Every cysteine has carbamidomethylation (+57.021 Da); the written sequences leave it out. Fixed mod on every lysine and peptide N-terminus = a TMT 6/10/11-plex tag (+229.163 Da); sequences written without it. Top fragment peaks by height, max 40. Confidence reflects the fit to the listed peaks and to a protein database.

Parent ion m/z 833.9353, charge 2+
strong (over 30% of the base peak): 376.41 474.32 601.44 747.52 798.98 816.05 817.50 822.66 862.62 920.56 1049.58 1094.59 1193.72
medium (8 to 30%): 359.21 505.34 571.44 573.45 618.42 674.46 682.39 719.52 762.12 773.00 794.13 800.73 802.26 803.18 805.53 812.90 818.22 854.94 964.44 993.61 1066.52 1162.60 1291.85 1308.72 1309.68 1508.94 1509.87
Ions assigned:
  376.41 y1
  505.34 y2
  618.42 y3
  747.52 y4
  862.62 y5
  993.61 y6
  1094.59 y7
  1193.72 y8
  1308.72 y9
  359.21 b1
  474.32 b2
  573.45 b3
  674.46 b4
  805.53 b5
  920.56 b6
  1049.58 b7
  1162.60 b8
  601.44 y3-NH3
  1291.85 b9 or y9-NH3
  1309.68 y9 iso1
Plausible peptides:
- EDVTMDEIEK | 99%
Mods: only the fixed ones
Chemical formula: C65[13C]8H121N13[15N]2O26S
Precursor mass error: +1.4 ppm
Bond coverage: 9 of 9
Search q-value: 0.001
Order taken from the database: none

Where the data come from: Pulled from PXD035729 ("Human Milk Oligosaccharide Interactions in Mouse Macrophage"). The origin of the sample is Mus musculus. Experimental condition: strain: RAW 264.7; material: macrophage cells; extract: streptavidin enrichment of probe-crosslinked proteins. Peptides were generated by digestion with trypsin. Tandem mass spectra were obtained by CID. Fragment tolerance: 0.5 m/z.